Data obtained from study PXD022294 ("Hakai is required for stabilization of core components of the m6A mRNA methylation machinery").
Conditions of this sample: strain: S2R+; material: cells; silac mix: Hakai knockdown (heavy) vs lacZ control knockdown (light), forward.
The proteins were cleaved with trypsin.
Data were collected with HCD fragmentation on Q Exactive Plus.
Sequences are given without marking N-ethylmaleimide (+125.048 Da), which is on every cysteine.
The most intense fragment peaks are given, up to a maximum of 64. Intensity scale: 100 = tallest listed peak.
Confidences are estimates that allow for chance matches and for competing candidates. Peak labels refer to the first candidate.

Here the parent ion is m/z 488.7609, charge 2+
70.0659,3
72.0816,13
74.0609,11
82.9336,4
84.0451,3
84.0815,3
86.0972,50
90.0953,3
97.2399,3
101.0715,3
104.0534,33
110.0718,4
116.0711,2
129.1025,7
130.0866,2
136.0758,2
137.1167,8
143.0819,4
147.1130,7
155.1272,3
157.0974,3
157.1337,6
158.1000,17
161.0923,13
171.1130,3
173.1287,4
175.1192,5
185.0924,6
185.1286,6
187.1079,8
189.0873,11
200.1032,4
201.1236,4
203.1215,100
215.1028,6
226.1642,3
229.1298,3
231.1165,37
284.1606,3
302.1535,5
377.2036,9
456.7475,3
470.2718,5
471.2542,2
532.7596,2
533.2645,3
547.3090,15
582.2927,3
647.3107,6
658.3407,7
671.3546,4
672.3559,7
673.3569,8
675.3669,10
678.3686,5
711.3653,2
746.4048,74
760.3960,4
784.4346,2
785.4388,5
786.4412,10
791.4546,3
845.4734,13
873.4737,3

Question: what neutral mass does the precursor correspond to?
Using (m/z − 1.00728) × 2, the mass is 975.507 Da.

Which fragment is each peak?
72.0816 = V immonium; 74.0609 = T immonium; 84.0451 = E-H2O immonium; 84.0815 = K-NH3 immonium; 86.0972 = L/I immonium; 101.0715 = Q immonium; 104.0534 = M immonium; 129.1025 = y1-H2O; 130.0866 = y1-NH3; 147.1130 = y1; 171.1130 = int. VA; 200.1032 = int. AQ; 203.1215 = a2; 231.1165 = b2; 302.1535 = b3; 377.2036 = y3; 547.3090 = y5; 658.3407 = y6-NH3; 675.3669 = y6; 746.4048 = y7; 845.4734 = y8

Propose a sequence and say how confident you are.
* MVAQGLTEK (confident, 99%)

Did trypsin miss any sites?
No, none.

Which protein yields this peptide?
ATP-binding cassette sub-family F member 2 (Dmel\CG9281, Q9VXR5), residues 356 to 364; number of other genes with the same peptide: 1.